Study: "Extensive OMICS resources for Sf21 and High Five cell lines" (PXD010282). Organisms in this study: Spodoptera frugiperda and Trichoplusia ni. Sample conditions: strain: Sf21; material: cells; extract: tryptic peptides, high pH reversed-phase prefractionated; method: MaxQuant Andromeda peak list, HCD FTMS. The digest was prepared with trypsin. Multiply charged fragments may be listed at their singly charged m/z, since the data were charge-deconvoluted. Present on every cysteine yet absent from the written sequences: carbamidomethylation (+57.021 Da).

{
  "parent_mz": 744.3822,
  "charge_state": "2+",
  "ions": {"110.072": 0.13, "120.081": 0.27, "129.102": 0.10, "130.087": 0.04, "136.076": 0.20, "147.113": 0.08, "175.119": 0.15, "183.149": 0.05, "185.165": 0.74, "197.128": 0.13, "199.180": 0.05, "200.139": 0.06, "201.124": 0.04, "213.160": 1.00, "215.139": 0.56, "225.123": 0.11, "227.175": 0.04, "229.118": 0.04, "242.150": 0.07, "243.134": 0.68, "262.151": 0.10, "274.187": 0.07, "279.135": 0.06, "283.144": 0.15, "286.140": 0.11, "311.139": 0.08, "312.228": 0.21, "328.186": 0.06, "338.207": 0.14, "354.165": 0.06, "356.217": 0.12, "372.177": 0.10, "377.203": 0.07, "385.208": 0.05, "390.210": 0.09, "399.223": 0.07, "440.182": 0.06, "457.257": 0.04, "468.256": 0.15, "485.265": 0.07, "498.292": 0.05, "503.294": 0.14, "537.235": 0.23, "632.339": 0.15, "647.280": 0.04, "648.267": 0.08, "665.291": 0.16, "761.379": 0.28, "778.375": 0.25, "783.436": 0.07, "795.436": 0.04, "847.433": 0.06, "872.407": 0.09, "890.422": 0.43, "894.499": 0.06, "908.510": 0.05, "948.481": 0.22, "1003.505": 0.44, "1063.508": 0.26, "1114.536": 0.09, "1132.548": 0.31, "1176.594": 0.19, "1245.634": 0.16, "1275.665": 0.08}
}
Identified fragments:
175.12: y1
262.15: y2
390.21: y3
503.29: y4
632.34: y5
761.38: y6
890.42: y7
1003.51: y8
1132.55: y9
1245.63: y10
243.13: b2
356.22: b3
485.27: b4
872.41: y7-H2O
1114.54: y9-H2O
225.12: b2-H2O
338.21: b3-H2O
215.14: a2
354.17: int(ELE-H2O)
372.18: int(ELE)
Match: ELLELEEELQSR
Conf.: 99%
Monoisotopic mass: 1486.7515 Da
Precursor mass error: -1.1 ppm
Explained intensity: 42%